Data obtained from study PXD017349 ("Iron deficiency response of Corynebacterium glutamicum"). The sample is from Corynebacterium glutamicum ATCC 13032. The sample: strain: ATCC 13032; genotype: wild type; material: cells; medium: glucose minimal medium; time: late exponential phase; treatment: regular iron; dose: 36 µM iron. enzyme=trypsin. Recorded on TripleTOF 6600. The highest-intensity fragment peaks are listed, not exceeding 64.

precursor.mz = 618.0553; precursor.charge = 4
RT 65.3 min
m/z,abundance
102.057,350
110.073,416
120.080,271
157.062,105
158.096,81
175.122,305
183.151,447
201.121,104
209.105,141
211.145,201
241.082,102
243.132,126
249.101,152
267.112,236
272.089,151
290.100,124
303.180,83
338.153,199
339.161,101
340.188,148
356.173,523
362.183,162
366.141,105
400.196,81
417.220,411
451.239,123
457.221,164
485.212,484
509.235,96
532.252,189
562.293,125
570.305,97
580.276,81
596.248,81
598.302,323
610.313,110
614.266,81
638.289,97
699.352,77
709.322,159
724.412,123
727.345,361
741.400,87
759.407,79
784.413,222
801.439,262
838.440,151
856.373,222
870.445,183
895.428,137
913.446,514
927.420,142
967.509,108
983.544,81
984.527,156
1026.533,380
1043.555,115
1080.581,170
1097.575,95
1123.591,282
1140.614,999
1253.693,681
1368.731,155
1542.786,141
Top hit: FAHELEEASSDLPIELRDNQR, 0.99
Chemical formula: C105H165N31O38
Monoisotopic mass: 2468.1932 Da
Matched intensity: 77%
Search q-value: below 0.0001
Protein: NADH:ubiquinone reductase (non-electrogenic) (Cgl1465, Q79VG1)
Residues: 443-463
Assignments:
175.122  y1
303.180  y2
417.220  y3
532.252  y4
801.439  y6
1043.555  y8
1140.614  y9
1253.693  y10
1368.731  y11
1542.786  y13
356.173  b3
485.212  b4
598.302  b5
727.345  b6
856.373  b7
927.420  b8
400.196  y3-NH3
784.413  y6-NH3
913.446  y7-NH3
457.221  y7-NH3(2+)
1026.533  y8-NH3
1123.591  y9-NH3
562.293  y9-NH3(2+)
709.322  b6-H2O
570.305  a5
699.352  a6
183.151  internal LP-CO
209.105  internal AH
211.145  internal LP
249.101  internal HE-H2O
267.112  internal HE
272.089  internal SSD-H2O
290.100  internal SSD
340.188  internal PIE
509.235  internal HELE
102.057  imm E
110.073  imm H
120.080  imm F